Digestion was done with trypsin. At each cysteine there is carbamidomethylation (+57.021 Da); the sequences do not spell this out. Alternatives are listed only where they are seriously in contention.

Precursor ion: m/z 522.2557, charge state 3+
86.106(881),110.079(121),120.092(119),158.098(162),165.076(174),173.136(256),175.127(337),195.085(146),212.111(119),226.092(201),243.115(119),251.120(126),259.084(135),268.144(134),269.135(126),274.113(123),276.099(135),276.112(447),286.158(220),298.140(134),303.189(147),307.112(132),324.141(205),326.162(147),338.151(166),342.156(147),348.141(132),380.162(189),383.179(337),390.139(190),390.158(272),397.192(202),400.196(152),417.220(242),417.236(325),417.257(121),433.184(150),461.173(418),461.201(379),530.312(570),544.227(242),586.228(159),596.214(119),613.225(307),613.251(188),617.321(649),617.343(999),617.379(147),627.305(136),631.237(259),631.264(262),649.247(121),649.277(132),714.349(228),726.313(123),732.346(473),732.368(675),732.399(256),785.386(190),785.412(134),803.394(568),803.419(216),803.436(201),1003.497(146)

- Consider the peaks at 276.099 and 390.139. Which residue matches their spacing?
  Measured gap 114.040 versus residue mass 114.043: a match to asparagine (N).

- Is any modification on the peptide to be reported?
  Yes. To be listed: oxidation on M1.

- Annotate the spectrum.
  y3 +NQR 417.220
y4 +L 530.312
y5 +S 617.343
y6 +D 732.368
y7 +A 803.394
y9 +SL 1003.497
b2 +M[Oxidation]Q 276.099
b3 +N 390.139
b4 +A 461.173
b6 +TS 649.247
y3-NH3 400.196
y6-H2O 714.349
y7-H2O 785.386
b5-H2O 544.227
b6-H2O 631.237
a4 433.184

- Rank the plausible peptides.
  M[Oxidation]QNATSLADSLNQR, probability 99%

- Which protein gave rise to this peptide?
  Hemolysin (AM496_06420, A0ABD4B4R5, Helicobacter pylori), residues 173 to 186; it is shared, with other genes numbering 37.

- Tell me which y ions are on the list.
  y3, y4, y5, y6, y7 and y9.

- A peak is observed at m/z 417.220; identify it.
  m/z 417.220, ion y3, the last 3 residues (NQR), charge 1+.